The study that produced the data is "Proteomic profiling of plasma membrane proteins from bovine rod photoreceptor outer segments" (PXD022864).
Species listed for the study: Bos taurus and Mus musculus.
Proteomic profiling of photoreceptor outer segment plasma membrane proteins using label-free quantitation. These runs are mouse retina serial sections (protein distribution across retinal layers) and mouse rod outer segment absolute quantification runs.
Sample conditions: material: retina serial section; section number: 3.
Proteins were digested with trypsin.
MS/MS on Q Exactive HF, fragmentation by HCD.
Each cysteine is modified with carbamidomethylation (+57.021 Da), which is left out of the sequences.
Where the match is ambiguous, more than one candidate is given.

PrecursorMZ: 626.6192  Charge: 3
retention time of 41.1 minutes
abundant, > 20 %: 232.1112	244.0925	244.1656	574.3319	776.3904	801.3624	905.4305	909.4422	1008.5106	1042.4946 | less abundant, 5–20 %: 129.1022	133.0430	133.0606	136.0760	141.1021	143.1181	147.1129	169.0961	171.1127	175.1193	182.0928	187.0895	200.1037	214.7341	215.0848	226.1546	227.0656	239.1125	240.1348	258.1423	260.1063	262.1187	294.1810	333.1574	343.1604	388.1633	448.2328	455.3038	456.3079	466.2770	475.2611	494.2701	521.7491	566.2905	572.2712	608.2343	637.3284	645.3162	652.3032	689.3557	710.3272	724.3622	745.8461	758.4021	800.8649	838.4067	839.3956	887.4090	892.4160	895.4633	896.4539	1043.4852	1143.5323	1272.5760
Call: CVQAFETHESDVNSVR
Confidence in the match: confident, 99%
Chemical formula: C77H120N24O29S
Precursor error: -0.9 ppm
Share of listed intensity explained: 43%
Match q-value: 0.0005
Source protein: Guanine nucleotide-binding protein subunit beta-5 (Gnb5, P62881)
Residues: 273-288
Ions assigned:
mz,ion
232.1112,a2
905.4305,y8
776.3904,y7
574.3319,y5
1042.4946,y9
801.3624,y14-NH3 2+
175.1193,y1
1143.5323,y10
260.1063,b2
745.8461,y13 2+
133.0430,a1
521.7491,y9 2+
710.3272,y12 2+
800.8649,y14-H2O 2+
572.2712,y10 2+
689.3557,y6
1272.5760,y11
239.1125,internal TH
475.2611,y4
200.1037,internal QA
388.1633,b3
887.4090,y8-H2O